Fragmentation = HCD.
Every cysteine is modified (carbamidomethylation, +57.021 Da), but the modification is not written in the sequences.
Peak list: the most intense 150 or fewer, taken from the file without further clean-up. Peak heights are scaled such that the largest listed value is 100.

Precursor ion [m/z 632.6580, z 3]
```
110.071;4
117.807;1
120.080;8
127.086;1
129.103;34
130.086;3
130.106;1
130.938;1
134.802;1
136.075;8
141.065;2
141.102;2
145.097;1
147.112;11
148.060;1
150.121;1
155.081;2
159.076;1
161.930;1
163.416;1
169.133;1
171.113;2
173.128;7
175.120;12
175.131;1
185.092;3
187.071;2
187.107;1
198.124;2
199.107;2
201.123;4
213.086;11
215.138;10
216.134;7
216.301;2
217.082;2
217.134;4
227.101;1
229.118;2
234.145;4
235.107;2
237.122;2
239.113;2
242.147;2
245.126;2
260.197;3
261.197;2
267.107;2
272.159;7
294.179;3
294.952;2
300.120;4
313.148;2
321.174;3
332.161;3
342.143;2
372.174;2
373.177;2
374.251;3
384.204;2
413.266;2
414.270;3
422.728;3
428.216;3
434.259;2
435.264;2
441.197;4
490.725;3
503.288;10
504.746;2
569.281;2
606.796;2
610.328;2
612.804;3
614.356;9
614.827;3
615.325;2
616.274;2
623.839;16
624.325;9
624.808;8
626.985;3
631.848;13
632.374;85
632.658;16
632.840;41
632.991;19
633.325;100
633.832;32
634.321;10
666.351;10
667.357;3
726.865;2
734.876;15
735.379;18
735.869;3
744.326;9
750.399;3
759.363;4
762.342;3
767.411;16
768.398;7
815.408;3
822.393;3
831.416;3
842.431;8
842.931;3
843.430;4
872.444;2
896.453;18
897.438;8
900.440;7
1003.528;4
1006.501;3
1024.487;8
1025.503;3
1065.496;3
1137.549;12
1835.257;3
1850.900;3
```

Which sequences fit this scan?
PDSKPFSLQETYEAKR - confident

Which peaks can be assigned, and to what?
175.120 y1; 374.251 y3; 503.288 y4; 666.351 y5; 767.411 y6; 384.204 y6++; 896.453 y7; 1024.487 y8; 612.804 y10++; 734.876 y12++; 842.431 y14++; 213.086 b2; 300.120 b3; 428.216 b4; 759.363 b7; 872.444 b8; 1006.501 y8-H2O; 606.796 b11-H2O++; 185.092 a2; 626.985 precursor-NH3+++; 332.161 internal PFS; 120.080 immonium F; 136.075 immonium Y; 667.357 y5 isotope; 735.379 y12++ isotope; 842.931 y14++ isotope; 843.430 y14++ 2nd isotope

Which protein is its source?
Septin-6 (SEPTIN6, Q14141), residues 313 to 328; the same sequence is also encoded elsewhere (other genes: 1).

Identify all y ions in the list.
y1, y3, y4, y5, y6, y7, y8, y10, y12 and y14.